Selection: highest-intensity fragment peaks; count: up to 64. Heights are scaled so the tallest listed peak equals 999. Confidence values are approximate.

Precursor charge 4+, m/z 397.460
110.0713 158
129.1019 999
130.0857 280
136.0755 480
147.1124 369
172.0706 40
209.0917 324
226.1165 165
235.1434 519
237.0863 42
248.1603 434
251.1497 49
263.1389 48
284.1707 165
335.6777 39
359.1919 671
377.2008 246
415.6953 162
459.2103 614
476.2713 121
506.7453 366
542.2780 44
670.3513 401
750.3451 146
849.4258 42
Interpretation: VYKNPHSGEVVETK (0.90)
Chemical formula: C70H111N19O23
Calculated mass: 1585.8100 Da
Backbone bonds with an ion: 6 of 13
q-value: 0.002
Protein match: Transcriptional regulator (PP_0017, Q88RW2)
Organism: Pseudomonas putida
Order not shown by the fragments: V1-Y2, K3-E9
Fragment ions:
110.0713 158 imm(H)
129.1019 999 y1-H2O
130.0857 280 y1-NH3
136.0755 480 imm(Y)
147.1124 369 y1
172.0706 40 unassigned
209.0917 324 unassigned
226.1165 165 unassigned
235.1434 519 a2
237.0863 42 unassigned
248.1603 434 y2
251.1497 49 unassigned
263.1389 48 b2
284.1707 165 unassigned
335.6777 39 unassigned
359.1919 671 y3-H2O
377.2008 246 y3
415.6953 162 unassigned
459.2103 614 unassigned
476.2713 121 y4
506.7453 366 b9++
542.2780 44 unassigned
670.3513 401 unassigned
750.3451 146 unassigned
849.4258 42 unassigned

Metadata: Origin (species): Pseudomonas putida KT2440. The protein sample was treated with trypsin for digestion. Instrument used: LTQ Orbitrap XL.